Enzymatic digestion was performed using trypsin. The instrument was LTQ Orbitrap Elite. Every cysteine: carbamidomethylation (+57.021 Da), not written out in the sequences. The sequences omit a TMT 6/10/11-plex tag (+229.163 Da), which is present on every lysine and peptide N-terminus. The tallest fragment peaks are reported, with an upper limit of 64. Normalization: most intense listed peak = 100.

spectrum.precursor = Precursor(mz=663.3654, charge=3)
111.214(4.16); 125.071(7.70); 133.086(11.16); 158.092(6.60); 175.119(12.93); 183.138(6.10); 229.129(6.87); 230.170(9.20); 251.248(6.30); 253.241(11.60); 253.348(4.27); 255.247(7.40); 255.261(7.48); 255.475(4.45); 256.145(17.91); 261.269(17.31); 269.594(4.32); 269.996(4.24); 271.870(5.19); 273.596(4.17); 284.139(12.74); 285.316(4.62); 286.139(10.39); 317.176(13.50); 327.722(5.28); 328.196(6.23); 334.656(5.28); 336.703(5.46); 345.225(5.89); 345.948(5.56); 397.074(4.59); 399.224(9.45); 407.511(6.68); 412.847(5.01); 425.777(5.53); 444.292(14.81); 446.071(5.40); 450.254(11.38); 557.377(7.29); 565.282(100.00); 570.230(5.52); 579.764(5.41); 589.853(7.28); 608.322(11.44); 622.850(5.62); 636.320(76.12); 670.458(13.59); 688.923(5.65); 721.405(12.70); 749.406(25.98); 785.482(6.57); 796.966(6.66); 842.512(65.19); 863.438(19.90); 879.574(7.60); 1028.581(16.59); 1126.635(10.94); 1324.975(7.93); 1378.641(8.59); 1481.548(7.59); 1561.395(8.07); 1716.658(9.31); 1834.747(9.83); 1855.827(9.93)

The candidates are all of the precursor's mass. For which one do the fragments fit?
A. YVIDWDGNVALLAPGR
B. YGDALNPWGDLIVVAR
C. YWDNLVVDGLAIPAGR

The answer is B. Matching the b and y ions to the spectrum gives 1 for A, 13 for B and 1 for C.

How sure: very strong, 99%
Assignments: [(158.092, "y1-NH3"), (175.119, "y1"), (229.129, "y2-NH3"), (230.170, "whole tag"), (256.145, "internal-PW-CO"), (284.139, "internal-PW"), (286.139, "internal-GDL"), (328.196, "y3-NH3"), (345.225, "y3"), (399.224, "internal-GDLI"), (444.292, "y4"), (450.254, "b2"), (557.377, "y5"), (565.282, "b3"), (608.322, "a4"), (636.320, "b4"), (670.458, "y6"), (721.405, "a5"), (749.406, "b5"), (785.482, "y7"), (842.512, "y8"), (863.438, "b6"), (1028.581, "y9")]